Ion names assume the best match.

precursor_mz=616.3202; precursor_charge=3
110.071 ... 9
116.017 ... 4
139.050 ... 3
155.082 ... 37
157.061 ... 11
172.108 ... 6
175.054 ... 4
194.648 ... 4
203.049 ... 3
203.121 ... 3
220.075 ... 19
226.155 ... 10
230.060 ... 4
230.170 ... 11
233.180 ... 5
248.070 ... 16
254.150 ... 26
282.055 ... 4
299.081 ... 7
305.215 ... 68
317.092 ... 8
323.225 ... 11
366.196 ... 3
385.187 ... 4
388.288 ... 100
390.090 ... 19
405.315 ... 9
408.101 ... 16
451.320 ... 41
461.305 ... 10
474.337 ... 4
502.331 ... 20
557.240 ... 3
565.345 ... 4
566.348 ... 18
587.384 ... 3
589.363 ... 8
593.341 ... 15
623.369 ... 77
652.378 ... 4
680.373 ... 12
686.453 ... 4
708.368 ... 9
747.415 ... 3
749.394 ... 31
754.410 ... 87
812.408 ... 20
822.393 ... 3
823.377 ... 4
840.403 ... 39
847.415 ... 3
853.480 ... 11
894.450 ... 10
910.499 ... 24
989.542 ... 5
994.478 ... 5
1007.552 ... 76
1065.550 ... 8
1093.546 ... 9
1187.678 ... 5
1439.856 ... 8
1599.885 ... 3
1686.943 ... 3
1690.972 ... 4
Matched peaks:
- y1, 451.320
- y2, 566.348
- y3, 623.369
- y4, 754.410
- y5, 853.480
- y6, 910.499
- y7, 1007.552
- y8, 1439.856
- y9, 1599.885
- b2, 248.070
- b3, 408.101
- b4, 840.403
- b6, 994.478
- b7, 1093.546
- y7-H2O, 989.542
- b2-H2O, 230.060
- b3-H2O, 390.090
- b4-H2O, 822.393
- b4-NH3, 823.377
- a2, 220.075
- a4, 812.408
- a7, 1065.550
- PG internal, 155.082
- PGV internal, 254.150
- PGVMGD internal, 557.240
- C[Carbamidomethyl]K[TMTpro]-CO internal, 565.345
- K[TMTpro]PG internal, 587.384
- C[Carbamidomethyl]K[TMTpro] internal, 593.341
- SC[Carbamidomethyl]K[TMTpro] internal, 680.373
- K[TMTpro]PGV internal, 686.453
- C[Carbamidomethyl]K[TMTpro]PG internal, 747.415
- whole tag, 305.215
Interpretation: C[Carbamidomethyl]SC[Carbamidomethyl]K[TMTpro]PGVMGDK[TMTpro] (confident)
Calculated monoisotopic mass: 1845.9396 Da
Cleavages seen: 9 of 10
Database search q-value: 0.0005
From protein: Laminin subunit gamma-1 (Lamc1, F1MAA7)
Taxon: Rattus norvegicus
Precursor neutral mass: 1845.939 Da
Residues the ladder does not order: C1-S2

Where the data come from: Species sampled: Rattus norvegicus. Sample details: material: hippocampus; time: young adult (8 weeks old at start); tmt mix: ethanol gavage and water gavage rats; fraction: 2. Peptides were produced with trypsin as the protease. MS/MS acquired on Q Exactive HF.